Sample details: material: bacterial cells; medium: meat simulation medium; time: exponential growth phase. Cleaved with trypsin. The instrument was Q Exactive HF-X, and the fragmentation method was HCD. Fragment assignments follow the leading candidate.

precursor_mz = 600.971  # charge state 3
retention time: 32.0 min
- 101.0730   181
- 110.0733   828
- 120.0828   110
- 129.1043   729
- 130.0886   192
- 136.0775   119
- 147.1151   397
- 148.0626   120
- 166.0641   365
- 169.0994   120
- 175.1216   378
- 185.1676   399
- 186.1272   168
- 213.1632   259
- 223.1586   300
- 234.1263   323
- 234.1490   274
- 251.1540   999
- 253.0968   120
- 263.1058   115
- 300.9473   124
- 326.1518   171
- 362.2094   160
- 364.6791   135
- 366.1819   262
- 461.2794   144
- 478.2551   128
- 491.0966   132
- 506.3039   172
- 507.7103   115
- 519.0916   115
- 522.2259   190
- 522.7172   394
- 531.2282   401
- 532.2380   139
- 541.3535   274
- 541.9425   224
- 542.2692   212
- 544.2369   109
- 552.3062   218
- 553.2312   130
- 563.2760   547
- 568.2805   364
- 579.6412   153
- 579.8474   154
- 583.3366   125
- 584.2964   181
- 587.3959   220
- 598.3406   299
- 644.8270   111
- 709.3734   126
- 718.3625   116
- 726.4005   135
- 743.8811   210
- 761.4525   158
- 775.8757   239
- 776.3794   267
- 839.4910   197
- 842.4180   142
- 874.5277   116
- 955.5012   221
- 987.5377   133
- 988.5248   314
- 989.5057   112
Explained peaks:
y1+ +K: 147.1151
y2+ +S: 234.1490
y3+ +Q: 362.2094
y4+ +V: 461.2794
y5+ +H: 598.3406
y6+ +Q: 726.4005
y7+ +L: 839.4910
y11++: 644.8270
y12++ +F: 718.3625
y13++ +D: 775.8757
y14+++ +H: 563.2760
b2+ +LH: 251.1540
b3+ +D: 366.1819
b6++ +FSQ: 364.6791
y1-H2O+: 129.1043
y1-NH3+: 130.0886
y6-NH3+: 709.3734
y13-CH4SO++: 743.8811
a2+: 223.1586
parent-CH4SO+++: 579.6412
Q immonium: 101.0730
H immonium: 110.0733
F immonium: 120.0828
y13++ isotope: 776.3794
Assignment: LHDFSQSM[Oxidation]LQHVQSK
How sure: 0.99
Chemical formula: C77H121N23O25S
Cleavages seen: 12 of 14
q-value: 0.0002
Protein match: Toxic anion resistance protein (yaaN, A0A1D2LUV1)
Protein's organism: Brochothrix thermosphacta